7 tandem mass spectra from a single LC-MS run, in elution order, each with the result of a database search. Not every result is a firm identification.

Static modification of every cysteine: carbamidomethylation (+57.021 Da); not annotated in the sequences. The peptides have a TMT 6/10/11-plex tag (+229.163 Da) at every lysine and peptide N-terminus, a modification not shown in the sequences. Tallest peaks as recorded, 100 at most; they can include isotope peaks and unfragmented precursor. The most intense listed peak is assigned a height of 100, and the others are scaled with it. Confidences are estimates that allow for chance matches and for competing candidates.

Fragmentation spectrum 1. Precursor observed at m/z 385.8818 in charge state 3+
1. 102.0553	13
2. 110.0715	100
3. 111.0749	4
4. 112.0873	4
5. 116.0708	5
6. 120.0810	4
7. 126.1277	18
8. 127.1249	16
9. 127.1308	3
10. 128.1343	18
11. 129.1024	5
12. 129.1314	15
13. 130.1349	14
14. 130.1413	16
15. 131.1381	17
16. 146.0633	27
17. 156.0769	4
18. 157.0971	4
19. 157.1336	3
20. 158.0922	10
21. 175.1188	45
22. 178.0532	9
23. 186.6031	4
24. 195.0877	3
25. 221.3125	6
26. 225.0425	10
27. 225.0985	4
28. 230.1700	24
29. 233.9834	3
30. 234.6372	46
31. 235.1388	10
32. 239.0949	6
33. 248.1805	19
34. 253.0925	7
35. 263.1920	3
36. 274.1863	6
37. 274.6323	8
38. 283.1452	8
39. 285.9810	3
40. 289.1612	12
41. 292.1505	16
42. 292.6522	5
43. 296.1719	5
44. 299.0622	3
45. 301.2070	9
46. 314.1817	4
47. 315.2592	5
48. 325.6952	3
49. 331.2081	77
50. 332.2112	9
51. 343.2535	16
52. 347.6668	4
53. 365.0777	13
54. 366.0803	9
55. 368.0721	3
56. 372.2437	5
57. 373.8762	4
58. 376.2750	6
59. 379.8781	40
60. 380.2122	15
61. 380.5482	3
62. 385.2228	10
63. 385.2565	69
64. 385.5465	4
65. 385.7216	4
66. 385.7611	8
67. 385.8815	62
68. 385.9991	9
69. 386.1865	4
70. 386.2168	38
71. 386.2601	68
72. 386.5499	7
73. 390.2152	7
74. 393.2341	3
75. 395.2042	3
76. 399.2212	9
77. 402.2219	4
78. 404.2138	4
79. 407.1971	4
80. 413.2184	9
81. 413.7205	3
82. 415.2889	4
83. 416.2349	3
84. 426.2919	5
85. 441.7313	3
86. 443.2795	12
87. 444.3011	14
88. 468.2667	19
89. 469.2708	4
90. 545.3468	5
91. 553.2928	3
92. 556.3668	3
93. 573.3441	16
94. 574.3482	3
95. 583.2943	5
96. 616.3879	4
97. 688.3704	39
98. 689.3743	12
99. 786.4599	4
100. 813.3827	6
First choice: LTEDHGVR (0.50); or TLEDHGVR (0.25); or something else (0.25)
The order of two neighbouring residues is in doubt.
Fragment annotation for the first candidate:
m/z 110.0715: imm H
m/z 331.2081: y3
m/z 385.8815: prec+++
m/z 234.6372: y4++
m/z 175.1188: y1
m/z 379.8781: prec-H2O+++
m/z 688.3704: b4
m/z 386.2168: prec+++ isotope
m/z 230.1700: cleaved tag
m/z 468.2667: y4
m/z 126.1277: tag reporter
m/z 128.1343: tag reporter
m/z 131.1381: tag reporter
m/z 127.1249: tag reporter
m/z 130.1413: tag reporter
m/z 573.3441: b3
m/z 292.1505: y5++
m/z 343.2535: b1
m/z 129.1314: tag reporter
m/z 380.2122: prec-H2O+++ isotope
m/z 444.3011: b2
m/z 130.1349: tag reporter
m/z 102.0553: imm E
m/z 689.3743: b4 isotope
m/z 158.0922: y1-NH3
m/z 235.1388: y4++ isotope
m/z 413.2184: b5++
m/z 332.2112: y3 isotope
m/z 283.1452: y5-H2O++
m/z 253.0925: internal-DH
m/z 386.5499: prec+++ 2nd isotope
m/z 813.3827: y7
m/z 274.1863: y2
m/z 545.3468: a3
m/z 583.2943: y5
m/z 315.2592: a1
m/z 426.2919: b2-H2O
m/z 129.1024: internal-GV-CO
m/z 292.6522: y5++ isotope
m/z 347.6668: y6-H2O++
m/z 112.0873: imm R-NH3
m/z 225.0985: internal-DH-CO
m/z 314.1817: y3-NH3
m/z 111.0749: imm H isotope
m/z 469.2708: y4 isotope
m/z 404.2138: b5-H2O++
m/z 157.0971: internal-GV
m/z 407.1971: y7++
m/z 380.5482: prec-H2O+++ 2nd isotope
m/z 441.7313: b6++
m/z 195.0877: internal-HG
m/z 574.3482: b3 isotope
m/z 413.7205: b5++ isotope
m/z 127.1308: tag reporter

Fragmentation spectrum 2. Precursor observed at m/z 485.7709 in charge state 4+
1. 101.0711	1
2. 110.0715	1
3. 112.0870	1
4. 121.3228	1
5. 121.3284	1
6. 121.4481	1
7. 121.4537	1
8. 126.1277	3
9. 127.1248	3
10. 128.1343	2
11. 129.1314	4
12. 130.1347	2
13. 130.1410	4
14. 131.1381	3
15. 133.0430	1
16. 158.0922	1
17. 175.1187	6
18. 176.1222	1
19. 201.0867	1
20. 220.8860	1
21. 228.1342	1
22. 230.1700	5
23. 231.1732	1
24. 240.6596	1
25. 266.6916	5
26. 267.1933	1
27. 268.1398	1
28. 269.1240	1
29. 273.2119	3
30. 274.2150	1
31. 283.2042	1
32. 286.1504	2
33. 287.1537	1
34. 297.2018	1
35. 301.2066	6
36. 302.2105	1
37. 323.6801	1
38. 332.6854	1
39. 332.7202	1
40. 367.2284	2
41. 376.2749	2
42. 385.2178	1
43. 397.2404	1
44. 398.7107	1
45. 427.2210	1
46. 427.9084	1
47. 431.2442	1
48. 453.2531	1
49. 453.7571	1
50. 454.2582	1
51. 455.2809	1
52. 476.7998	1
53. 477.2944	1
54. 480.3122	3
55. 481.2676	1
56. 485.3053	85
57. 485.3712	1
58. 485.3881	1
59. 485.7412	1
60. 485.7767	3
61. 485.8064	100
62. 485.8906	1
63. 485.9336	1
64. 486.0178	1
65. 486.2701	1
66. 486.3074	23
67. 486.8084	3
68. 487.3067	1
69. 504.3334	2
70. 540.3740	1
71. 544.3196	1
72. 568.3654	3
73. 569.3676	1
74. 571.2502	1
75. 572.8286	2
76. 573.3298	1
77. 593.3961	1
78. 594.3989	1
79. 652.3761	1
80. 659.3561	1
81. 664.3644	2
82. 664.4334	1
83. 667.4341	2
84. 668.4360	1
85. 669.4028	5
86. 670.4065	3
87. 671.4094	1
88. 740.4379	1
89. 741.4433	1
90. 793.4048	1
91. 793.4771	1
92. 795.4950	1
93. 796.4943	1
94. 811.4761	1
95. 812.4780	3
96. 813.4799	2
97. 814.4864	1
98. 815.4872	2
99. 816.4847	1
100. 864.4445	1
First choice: NSIDHGIETPDKR (0.99)
Error: +0.8 ppm; Cleavages seen: 6 of 12; Stretches of unproven order: N1-S2, I3-D4, I7-D11
Fragment annotation:
m/z 175.1187: y1
m/z 266.6916: y2++
m/z 230.1700: cleaved tag
m/z 129.1314: tag reporter
m/z 130.1410: tag reporter
m/z 131.1381: tag reporter
m/z 126.1277: tag reporter
m/z 127.1248: tag reporter
m/z 572.8286: y8++
m/z 130.1347: tag reporter
m/z 128.1343: tag reporter
m/z 427.2210: b6++
m/z 110.0715: imm H
m/z 659.3561: b4
m/z 267.1933: y2++ isotope
m/z 573.3298: y8++ isotope
m/z 158.0922: y1-NH3
m/z 431.2442: b2
m/z 427.9084: y9+++
m/z 112.0870: imm R-NH3
m/z 481.2676: prec-H2O++++
m/z 176.1222: y1 isotope
m/z 398.7107: b5++
m/z 231.1732: cleaved tag isotope

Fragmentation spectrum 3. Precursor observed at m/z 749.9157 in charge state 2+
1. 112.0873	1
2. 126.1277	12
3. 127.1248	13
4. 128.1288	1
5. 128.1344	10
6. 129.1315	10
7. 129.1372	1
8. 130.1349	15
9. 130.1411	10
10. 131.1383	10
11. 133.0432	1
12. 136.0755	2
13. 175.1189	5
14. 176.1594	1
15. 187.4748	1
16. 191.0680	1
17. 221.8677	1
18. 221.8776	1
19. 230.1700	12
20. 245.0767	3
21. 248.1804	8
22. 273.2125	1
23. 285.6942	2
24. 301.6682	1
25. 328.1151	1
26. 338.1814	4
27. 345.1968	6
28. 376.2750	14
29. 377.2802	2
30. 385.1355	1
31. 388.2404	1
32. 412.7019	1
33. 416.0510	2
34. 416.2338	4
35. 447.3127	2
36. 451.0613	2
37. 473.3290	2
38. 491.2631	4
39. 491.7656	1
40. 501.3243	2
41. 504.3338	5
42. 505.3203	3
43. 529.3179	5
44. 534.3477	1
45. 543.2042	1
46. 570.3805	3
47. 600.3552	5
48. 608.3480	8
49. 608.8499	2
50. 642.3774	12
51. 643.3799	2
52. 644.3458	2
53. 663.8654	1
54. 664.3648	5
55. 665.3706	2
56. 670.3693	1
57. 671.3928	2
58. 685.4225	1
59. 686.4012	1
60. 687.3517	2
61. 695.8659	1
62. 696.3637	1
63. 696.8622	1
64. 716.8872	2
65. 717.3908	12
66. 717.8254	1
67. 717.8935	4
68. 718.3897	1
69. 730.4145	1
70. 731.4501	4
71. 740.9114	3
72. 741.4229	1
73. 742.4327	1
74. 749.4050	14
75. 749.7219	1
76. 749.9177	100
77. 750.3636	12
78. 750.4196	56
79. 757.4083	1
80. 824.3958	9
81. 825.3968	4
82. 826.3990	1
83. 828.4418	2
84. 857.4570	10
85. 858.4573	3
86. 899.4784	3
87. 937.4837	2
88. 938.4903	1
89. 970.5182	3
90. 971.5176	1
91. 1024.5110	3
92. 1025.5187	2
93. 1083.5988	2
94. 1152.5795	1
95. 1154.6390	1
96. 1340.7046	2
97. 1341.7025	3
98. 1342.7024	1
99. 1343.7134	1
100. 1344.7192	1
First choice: DALAAADHEK (0.99)
Error: -1.6 ppm; Cleavages seen: 9 of 9; Stretches of unproven order: none
Fragment annotation:
m/z 749.9177: prec++
m/z 750.4196: prec++ isotope
m/z 130.1349: tag reporter
m/z 376.2750: y1
m/z 127.1248: tag reporter
m/z 230.1700: cleaved tag
m/z 126.1277: tag reporter
m/z 642.3774: y3
m/z 128.1344: tag reporter
m/z 857.4570: b7
m/z 129.1315: tag reporter
m/z 130.1411: tag reporter
m/z 131.1383: tag reporter
m/z 345.1968: b1
m/z 529.3179: b3
m/z 600.3552: b4
m/z 416.2338: b2
m/z 858.4573: b7 isotope
m/z 740.9114: prec-H2O++
m/z 899.4784: y6
m/z 970.5182: y7
m/z 505.3203: y2
m/z 828.4418: y5
m/z 1083.5988: y8
m/z 671.3928: b5
m/z 501.3243: a3
m/z 377.2802: y1 isotope
m/z 643.3799: y3 isotope
m/z 742.4327: b6
m/z 388.2404: a2
m/z 757.4083: y4
m/z 1154.6390: y9
m/z 128.1288: tag reporter
m/z 129.1372: tag reporter
m/z 971.5176: y7 isotope

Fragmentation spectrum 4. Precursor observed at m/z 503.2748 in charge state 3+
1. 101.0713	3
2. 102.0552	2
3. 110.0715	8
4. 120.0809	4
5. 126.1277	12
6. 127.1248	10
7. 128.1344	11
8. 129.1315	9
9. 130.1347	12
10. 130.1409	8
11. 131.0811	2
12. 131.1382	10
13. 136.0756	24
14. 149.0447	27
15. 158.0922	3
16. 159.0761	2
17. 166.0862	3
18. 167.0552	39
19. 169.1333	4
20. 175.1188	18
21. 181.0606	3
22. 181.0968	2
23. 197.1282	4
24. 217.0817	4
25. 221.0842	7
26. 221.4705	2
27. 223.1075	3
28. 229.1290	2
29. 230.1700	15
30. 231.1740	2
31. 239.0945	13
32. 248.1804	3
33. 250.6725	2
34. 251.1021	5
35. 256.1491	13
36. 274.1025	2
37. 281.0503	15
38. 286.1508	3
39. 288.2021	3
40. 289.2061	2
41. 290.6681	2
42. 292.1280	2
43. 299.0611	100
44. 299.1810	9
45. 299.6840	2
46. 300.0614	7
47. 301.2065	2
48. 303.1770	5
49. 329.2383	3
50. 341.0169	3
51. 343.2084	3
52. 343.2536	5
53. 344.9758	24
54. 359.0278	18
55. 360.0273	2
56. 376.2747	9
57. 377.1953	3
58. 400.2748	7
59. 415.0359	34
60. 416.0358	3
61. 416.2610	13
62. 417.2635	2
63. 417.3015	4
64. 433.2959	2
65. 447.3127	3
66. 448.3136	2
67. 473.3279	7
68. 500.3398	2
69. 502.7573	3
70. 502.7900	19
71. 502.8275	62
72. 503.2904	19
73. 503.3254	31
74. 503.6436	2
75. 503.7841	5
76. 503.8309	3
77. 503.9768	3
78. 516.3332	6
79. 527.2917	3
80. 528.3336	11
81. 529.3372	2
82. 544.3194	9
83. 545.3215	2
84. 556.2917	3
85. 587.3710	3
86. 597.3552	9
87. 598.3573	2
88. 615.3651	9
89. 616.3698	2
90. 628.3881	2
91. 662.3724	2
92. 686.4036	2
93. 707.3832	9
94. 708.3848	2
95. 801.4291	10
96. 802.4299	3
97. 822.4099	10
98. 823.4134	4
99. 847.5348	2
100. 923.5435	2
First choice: LGQSADYQLQR (0.99)
Error: +2.1 ppm; Cleavages seen: 10 of 10; Stretches of unproven order: none
Fragment annotation:
m/z 136.0756: imm Y
m/z 175.1188: y1
m/z 230.1700: cleaved tag
m/z 416.2610: y3
m/z 130.1347: tag reporter
m/z 126.1277: tag reporter
m/z 128.1344: tag reporter
m/z 528.3336: b3
m/z 822.4099: y6
m/z 801.4291: b6
m/z 127.1248: tag reporter
m/z 131.1382: tag reporter
m/z 129.1315: tag reporter
m/z 615.3651: b4
m/z 544.3194: y4
m/z 707.3832: y5
m/z 597.3552: b4-H2O
m/z 130.1409: tag reporter
m/z 400.2748: b2
m/z 303.1770: y2
m/z 343.2536: b1
m/z 823.4134: y6 isotope
m/z 587.3710: a4
m/z 101.0713: imm Q
m/z 527.2917: y4-NH3
m/z 286.1508: y2-NH3
m/z 158.0922: y1-NH3
m/z 802.4299: b6 isotope
m/z 529.3372: b3 isotope
m/z 417.2635: y3 isotope
m/z 708.3848: y5 isotope
m/z 686.4036: b5
m/z 545.3215: y4 isotope
m/z 231.1740: cleaved tag isotope
m/z 500.3398: a3
m/z 616.3698: b4 isotope
m/z 598.3573: b4-H2O isotope
m/z 274.1025: internal-SAD

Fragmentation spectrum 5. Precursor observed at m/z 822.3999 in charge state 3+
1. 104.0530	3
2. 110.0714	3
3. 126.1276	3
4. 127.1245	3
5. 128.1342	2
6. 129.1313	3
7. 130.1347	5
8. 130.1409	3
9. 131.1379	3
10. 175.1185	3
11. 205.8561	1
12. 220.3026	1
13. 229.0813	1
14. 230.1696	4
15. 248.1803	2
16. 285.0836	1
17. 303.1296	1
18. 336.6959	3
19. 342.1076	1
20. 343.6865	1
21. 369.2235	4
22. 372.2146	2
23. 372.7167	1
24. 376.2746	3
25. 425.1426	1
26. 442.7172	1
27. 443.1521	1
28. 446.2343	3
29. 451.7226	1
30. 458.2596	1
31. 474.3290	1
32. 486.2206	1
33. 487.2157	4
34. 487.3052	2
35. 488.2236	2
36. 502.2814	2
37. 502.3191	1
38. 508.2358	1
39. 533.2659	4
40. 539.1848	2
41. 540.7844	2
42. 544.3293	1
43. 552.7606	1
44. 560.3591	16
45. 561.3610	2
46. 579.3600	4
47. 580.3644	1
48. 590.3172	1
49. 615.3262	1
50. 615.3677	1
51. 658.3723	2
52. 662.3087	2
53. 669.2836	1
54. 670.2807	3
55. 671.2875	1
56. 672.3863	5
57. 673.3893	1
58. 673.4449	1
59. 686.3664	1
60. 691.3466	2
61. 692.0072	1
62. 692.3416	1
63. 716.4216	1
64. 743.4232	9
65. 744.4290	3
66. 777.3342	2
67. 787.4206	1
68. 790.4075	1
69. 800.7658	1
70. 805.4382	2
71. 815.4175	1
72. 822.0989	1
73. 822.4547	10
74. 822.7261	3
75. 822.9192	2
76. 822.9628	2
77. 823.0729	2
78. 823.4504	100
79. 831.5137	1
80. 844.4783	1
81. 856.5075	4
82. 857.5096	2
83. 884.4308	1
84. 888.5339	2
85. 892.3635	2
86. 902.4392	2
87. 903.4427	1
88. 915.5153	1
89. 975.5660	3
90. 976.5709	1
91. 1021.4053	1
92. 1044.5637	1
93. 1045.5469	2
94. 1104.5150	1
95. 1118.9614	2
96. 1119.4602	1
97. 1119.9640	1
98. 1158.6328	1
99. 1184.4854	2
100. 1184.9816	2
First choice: GEQAAESMAMDAEAGAHPLPPR (0.99)
Error: +4.1 ppm; Cleavages seen: 12 of 21; Species: Oceanidesulfovibrio marinus; Stretches of unproven order: G1-A4, M8-A9, M10-A12, G15-A16, P18-L19
Fragment annotation:
m/z 130.1347: tag reporter
m/z 369.2235: y3
m/z 579.3600: y5
m/z 230.1696: cleaved tag
m/z 129.1313: tag reporter
m/z 130.1409: tag reporter
m/z 131.1379: tag reporter
m/z 104.0530: imm M
m/z 126.1276: tag reporter
m/z 110.0714: imm H
m/z 175.1185: y1
m/z 127.1245: tag reporter
m/z 128.1342: tag reporter
m/z 658.3723: a5
m/z 902.4392: b7
m/z 844.4783: y8
m/z 1104.5150: b9
m/z 915.5153: y9
m/z 716.4216: y6
m/z 580.3644: y5 isotope
m/z 1044.5637: y10
m/z 458.2596: y9++
m/z 686.3664: b5
m/z 815.4175: b6
m/z 615.3262: b4
m/z 903.4427: b7 isotope
m/z 884.4308: b7-H2O

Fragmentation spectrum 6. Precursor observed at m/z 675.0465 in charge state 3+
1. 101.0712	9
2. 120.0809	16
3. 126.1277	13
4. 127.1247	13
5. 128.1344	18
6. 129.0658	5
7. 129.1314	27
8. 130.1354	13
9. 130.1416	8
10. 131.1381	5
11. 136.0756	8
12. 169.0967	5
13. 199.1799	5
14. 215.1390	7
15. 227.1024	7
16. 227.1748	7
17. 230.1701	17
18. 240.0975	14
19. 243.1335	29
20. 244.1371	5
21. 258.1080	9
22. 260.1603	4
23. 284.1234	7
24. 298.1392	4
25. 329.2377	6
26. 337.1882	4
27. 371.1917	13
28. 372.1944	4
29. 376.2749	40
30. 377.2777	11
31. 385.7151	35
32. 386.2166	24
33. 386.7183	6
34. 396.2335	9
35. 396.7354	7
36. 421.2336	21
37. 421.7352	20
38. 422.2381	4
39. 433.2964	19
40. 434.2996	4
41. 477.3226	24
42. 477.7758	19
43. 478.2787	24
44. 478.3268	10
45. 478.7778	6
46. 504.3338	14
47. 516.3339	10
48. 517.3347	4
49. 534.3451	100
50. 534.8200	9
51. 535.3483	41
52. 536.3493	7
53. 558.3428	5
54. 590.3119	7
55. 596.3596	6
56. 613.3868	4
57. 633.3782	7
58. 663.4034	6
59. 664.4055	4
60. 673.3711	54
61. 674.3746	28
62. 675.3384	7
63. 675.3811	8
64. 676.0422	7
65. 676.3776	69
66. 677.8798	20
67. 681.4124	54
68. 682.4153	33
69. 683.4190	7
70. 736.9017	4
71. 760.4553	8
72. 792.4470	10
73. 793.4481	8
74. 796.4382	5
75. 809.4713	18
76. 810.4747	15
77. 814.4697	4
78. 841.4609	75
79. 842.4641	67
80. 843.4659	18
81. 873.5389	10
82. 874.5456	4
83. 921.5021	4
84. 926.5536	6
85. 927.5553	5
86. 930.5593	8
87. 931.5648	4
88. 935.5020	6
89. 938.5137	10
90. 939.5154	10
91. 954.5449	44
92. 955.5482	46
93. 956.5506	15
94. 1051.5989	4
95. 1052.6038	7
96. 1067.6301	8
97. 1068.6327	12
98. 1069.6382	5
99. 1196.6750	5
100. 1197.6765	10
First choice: VGQVFLGPEAYEAGK (0.90)
Error: -0.7 ppm; Cleavages seen: 10 of 14; Stretches of unproven order: G2-V4, P8-A10
Fragment annotation:
m/z 376.2749: y1
m/z 129.1314: tag reporter
m/z 433.2964: y2
m/z 128.1344: tag reporter
m/z 230.1701: cleaved tag
m/z 120.0809: imm F
m/z 504.3338: y3
m/z 130.1354: tag reporter
m/z 126.1277: tag reporter
m/z 127.1247: tag reporter
m/z 377.2777: y1 isotope
m/z 873.5389: b6
m/z 101.0712: imm Q
m/z 136.0756: imm Y
m/z 760.4553: b5
m/z 130.1416: tag reporter
m/z 930.5593: b7
m/z 633.3782: y4
m/z 329.2377: b1
m/z 596.3596: b4-NH3
m/z 131.1381: tag reporter
m/z 796.4382: y5
m/z 613.3868: b4
m/z 434.2996: y2 isotope
m/z 874.5456: b6 isotope
m/z 931.5648: b7 isotope

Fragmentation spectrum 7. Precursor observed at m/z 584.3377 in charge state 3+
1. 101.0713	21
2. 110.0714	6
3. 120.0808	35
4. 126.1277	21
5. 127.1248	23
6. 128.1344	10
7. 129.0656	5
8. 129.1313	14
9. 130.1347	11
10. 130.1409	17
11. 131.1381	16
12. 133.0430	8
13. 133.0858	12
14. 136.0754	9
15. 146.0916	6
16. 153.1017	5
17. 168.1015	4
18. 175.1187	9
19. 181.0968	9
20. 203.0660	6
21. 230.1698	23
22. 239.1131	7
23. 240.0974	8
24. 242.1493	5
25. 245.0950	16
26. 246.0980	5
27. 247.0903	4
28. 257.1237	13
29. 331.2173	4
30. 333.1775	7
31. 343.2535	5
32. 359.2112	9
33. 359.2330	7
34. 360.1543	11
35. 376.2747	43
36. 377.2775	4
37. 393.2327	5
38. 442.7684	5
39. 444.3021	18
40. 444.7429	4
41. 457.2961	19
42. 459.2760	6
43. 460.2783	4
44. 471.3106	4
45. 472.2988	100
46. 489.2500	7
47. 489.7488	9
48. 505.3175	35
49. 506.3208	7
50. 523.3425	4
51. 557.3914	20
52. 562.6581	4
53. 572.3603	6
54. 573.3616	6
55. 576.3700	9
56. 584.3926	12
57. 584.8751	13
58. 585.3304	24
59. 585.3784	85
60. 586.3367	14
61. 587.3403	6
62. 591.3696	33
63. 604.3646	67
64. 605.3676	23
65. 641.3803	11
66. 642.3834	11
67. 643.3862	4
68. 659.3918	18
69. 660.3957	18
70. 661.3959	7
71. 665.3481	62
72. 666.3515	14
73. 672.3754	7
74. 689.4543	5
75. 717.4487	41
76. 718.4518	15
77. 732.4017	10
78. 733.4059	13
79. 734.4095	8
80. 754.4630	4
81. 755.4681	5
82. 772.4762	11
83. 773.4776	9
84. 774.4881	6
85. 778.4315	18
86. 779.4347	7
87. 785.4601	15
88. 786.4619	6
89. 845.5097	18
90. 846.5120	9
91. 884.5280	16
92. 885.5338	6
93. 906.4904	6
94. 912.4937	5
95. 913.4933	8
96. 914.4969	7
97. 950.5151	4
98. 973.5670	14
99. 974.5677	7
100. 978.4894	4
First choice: LNFIQQLCEK (0.99)
Error: +3.4 ppm; Cleavages seen: 9 of 9; Species: Oceanidesulfovibrio marinus; Stretches of unproven order: none
Fragment annotation:
m/z 604.3646: b3
m/z 665.3481: y3
m/z 376.2747: y1
m/z 717.4487: b4
m/z 505.3175: y2
m/z 120.0808: imm F
m/z 230.1698: cleaved tag
m/z 605.3676: b3 isotope
m/z 127.1248: tag reporter
m/z 101.0713: imm Q
m/z 126.1277: tag reporter
m/z 457.2961: b2
m/z 778.4315: y4
m/z 845.5097: b5
m/z 130.1409: tag reporter
m/z 131.1381: tag reporter
m/z 718.4518: b4 isotope
m/z 129.1313: tag reporter
m/z 666.3515: y3 isotope
m/z 973.5670: b6
m/z 130.1347: tag reporter
m/z 128.1344: tag reporter
m/z 576.3700: a3
m/z 846.5120: b5 isotope
m/z 133.0430: imm C(cam)
m/z 506.3208: y2 isotope
m/z 779.4347: y4 isotope
m/z 333.1775: y3++
m/z 974.5677: b6 isotope
m/z 906.4904: y5
m/z 343.2535: b1
m/z 689.4543: a4
m/z 377.2775: y1 isotope
m/z 444.7429: y5-H2O++
Probable second peptide in the scan: QTLSLPM[+15.9949]FPELAR, 3+, precursor 583.33. Ions: y1 175.1187, b2 459.2760, b3 572.3603, y5 585.3304, b4 659.3918, y6 732.4017, b5 772.4762

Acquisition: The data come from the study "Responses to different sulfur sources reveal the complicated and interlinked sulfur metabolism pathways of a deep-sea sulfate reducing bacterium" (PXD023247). The sample is from Oceanidesulfovibrio marinus. Enzyme used for proteolysis: trypsin. Which instrument and fragmentation? Q Exactive Plus and HCD.